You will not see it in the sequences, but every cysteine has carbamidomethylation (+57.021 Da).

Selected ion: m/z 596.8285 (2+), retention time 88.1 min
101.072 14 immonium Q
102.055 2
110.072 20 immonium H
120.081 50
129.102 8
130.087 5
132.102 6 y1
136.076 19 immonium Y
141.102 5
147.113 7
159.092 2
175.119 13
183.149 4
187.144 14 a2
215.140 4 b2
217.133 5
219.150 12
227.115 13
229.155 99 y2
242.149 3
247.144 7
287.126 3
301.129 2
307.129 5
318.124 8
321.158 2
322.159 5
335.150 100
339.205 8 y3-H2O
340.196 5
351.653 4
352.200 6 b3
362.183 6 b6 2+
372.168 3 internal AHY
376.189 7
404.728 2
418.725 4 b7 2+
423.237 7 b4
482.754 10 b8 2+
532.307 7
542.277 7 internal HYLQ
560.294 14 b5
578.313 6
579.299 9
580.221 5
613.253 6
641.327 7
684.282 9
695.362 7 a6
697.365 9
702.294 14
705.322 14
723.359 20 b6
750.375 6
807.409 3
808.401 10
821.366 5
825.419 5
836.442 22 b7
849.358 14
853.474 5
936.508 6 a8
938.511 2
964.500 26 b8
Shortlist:
1. TLHAHYLQPL 99%
Mods: none
Matched intensity: 44%
Cleavages seen: 8 of 9

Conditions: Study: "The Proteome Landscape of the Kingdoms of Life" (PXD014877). Sample details: organism: Gallus gallus; fraction: high-pH fraction 7. Proteolysis was carried out with trypsin. Fragment spectra were generated by HCD and measured on Q Exactive.